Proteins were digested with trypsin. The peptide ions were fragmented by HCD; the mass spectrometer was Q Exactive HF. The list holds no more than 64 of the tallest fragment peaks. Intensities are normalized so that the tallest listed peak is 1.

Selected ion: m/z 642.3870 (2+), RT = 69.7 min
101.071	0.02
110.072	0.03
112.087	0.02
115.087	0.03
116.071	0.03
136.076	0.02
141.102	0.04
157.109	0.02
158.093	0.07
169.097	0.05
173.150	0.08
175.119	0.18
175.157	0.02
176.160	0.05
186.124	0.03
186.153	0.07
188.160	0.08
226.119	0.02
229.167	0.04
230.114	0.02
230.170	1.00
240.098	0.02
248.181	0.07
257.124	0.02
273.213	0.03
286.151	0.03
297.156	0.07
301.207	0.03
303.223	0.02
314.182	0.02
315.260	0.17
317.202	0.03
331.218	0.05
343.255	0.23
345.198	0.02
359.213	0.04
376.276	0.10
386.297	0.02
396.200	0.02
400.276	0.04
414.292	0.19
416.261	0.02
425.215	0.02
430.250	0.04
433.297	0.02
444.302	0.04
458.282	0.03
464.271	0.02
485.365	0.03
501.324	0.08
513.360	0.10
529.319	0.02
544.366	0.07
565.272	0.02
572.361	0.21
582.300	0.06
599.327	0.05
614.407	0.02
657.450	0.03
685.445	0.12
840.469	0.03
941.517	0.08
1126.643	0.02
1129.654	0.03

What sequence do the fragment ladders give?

The 2+ precursor at m/z 642.3870 corresponds to a neutral mass of 1282.759 Da.

y series, read from the C-terminus, beginning at water plus a proton (19.018):
y1 175.119: +156.101 = R
y 599.327: +424.208 = a gap, left open
y 840.469: +241.142 = a gap (could be L/I + Q, in either order)
y 941.517: +101.048 = T
The whole peptide (MH+) lies 342.25 above the last y ion, matching L/I with the terminal +229.16

b ladder, starting at 1.007 for a proton, read from the N-terminus:
b1 343.255: +342.248 = L/I with the terminal +229.16
b2 444.302: +101.047 = T
b3 501.324: +57.022 = G
b4 572.361: +71.037 = A
b5 685.445: +113.084 = L/I

So far the sequence reads [TMT6plex]-LTGAL[gap 424.208]R, with masses in place of the unread parts. L = Leu or Ile.

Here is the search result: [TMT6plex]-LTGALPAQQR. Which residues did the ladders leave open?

424.208: PAQQ, 424.207 by calculation
Its calculated mass is 1282.756 Da, and the precursor gives 1282.759.

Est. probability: 99%
Annotated peaks:
Q immonium: 101.071
R-NH3 immonium: 112.087
y1-H2O: 157.109
y1-NH3: 158.093
y1: 175.119
int TGA: 230.114
cleaved tag: 230.170
y2-NH3: 286.151
int PAQ: 297.156
a1: 315.260
b1: 343.255
int PAQQ: 425.215
b2: 444.302
b3: 501.324
a4: 544.366
b4: 572.361
y5-NH3: 582.300
y5: 599.327
a5: 657.450
b5: 685.445
y8: 840.469
y9: 941.517